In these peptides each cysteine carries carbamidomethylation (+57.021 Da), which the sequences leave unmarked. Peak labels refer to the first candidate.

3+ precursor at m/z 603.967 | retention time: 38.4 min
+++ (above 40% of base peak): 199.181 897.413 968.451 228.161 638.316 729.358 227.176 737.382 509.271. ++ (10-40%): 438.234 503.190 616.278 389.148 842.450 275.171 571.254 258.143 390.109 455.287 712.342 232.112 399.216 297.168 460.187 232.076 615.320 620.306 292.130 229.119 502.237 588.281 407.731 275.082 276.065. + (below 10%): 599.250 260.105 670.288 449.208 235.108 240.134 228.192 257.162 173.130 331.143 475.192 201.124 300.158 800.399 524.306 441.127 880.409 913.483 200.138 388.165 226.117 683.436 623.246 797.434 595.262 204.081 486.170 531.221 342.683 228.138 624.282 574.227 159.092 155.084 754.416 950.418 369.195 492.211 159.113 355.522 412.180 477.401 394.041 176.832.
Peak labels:
275.171	y2
438.234	y3
509.271	y4
638.316	y5
737.382	y6
369.195	y6^2
897.413	y7
449.208	y7^2
968.451	y8
227.176	b2
455.287	b4
615.320	b5
729.358	b6
842.450	b7
913.483	b8
257.162	y2-H2O
258.143	y2-NH3
620.306	y5-H2O
712.342	b6-NH3
199.181	a2
201.124	internal ID-CO
204.081	internal AC-CO
229.119	internal ID
232.076	internal AC
232.112	internal CV-CO
235.108	internal AY
260.105	internal CV
275.082	internal CN
276.065	internal DC
292.130	internal YQ
300.158	internal VEA
331.143	internal ACV
388.165	internal CNI
389.148	internal IDC
390.109	internal DCN
460.187	internal ACVE
492.211	internal EAYQ
502.237	internal IIDC
503.190	internal IDCN
Top candidate: LIIDCNIACVEAYQK (prob. 0.99)
PTMs: only the fixed ones; Calculated mass: 1808.8801 Da; Explained intensity: 73%; Source protein: Serine peptidase inhibitor, Kunitz type 4 (SPINT4, A0A5F5PRM3); Position in protein: 83-97; Species: Equus caballus

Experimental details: Species sampled: Equus caballus. Sample conditions: material: seminal plasma. The enzyme used for digestion was trypsin. Run on Q Exactive HF, fragmented with HCD.